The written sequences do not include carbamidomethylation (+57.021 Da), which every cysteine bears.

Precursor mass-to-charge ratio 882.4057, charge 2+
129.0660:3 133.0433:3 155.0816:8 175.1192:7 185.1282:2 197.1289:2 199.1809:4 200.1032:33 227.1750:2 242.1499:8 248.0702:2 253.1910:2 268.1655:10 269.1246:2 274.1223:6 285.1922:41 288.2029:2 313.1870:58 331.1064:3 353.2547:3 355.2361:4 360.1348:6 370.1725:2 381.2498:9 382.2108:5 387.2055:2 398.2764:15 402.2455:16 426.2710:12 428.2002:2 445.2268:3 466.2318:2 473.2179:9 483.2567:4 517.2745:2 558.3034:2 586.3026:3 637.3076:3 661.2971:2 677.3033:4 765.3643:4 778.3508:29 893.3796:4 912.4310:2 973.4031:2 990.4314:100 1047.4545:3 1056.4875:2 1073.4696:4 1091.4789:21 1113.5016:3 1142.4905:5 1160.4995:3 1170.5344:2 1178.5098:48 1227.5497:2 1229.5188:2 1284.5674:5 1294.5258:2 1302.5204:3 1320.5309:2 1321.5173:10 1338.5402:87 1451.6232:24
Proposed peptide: AGALICSTPDTCDNIR - 99%
Mods: only the fixed ones
Precursor mass error: -0.6 ppm
Cleavages seen: 14 of 15
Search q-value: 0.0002
Protein: galacturonan 1,4-alpha-galacturonidase (BJF96_g3779, A0A2J8CUH7)
Fragment assignments:
y1	175.1192
y2	288.2029
y3	402.2455
y4	517.2745
y5	677.3033
y6	778.3508
y7	893.3796
y8	990.4314
y9	1091.4789
y10	1178.5098
y11	1338.5402
y12	1451.6232
b2	129.0660
b3	200.1032
b4	313.1870
b5	426.2710
b6	586.3026
y8-NH3	973.4031
y9-H2O	1073.4696
y10-H2O	1160.4995
y11-H2O	1320.5309
y11-NH3	1321.5173
b12-H2O	1229.5188
a4	285.1922
a5	398.2764
a6	558.3034
internal AL	185.1282
internal LI-CO	199.1809
internal LI	227.1750
internal GAL	242.1499
internal CS	248.0702
internal IC	274.1223
internal GALI	355.2361
internal LIC	387.2055
immonium C(cam)	133.0433

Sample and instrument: Sample: Verticillium dahliae JR2. Conditions of this sample: strain: JR2; material: mycelium; medium: simulated xylem medium; time: 2 days; extract: GFP pull-down eluate. Protein digestion was performed with trypsin. The mass spectrometer used for acquisition was Q Exactive HF. Fragment m/z values are singly charged equivalents where a charge could be assigned, and as recorded otherwise.